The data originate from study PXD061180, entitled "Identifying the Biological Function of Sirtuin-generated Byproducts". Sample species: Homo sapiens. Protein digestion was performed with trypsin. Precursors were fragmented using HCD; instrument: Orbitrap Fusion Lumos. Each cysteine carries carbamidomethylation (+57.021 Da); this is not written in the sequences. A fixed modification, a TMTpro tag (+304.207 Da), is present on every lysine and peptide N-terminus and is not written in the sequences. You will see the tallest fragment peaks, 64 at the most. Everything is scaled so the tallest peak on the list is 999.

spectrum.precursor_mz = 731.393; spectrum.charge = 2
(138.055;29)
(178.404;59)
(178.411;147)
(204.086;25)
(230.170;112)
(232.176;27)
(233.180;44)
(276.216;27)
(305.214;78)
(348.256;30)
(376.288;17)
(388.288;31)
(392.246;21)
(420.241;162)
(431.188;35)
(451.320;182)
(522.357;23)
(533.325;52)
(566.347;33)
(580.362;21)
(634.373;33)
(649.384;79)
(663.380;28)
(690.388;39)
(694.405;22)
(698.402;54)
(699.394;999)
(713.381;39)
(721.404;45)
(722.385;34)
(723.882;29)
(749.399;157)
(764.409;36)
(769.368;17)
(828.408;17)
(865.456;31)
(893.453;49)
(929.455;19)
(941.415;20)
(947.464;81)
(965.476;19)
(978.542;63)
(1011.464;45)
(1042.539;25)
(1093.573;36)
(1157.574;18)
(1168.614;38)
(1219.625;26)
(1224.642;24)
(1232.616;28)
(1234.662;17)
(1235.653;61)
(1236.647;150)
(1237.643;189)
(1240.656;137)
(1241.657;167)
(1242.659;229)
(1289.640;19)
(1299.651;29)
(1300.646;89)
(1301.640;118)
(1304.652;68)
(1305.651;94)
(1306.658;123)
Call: DLTDM[+15.9949]DK [confident, 99%]
Elemental formula: C49[13C]14H106N10[15N]4O22S | Cleavages seen: 6 of 6 | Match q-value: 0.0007
Identified fragments: [(451.32, "y1"), (566.35, "y2"), (713.38, "y3"), (828.41, "y4"), (929.46, "y5"), (1042.54, "y6"), (420.24, "b1"), (533.33, "b2"), (634.37, "b3"), (749.40, "b4"), (1011.46, "b6"), (649.38, "y3-CH4SO"), (764.41, "y4-CH4SO"), (865.46, "y5-CH4SO"), (978.54, "y6-CH4SO"), (947.46, "b6-CH4SO"), (392.25, "a1"), (721.40, "a4"), (699.39, "prec-CH4SO 2+"), (722.39, "prec-H2O 2+"), (305.21, "tag ion")]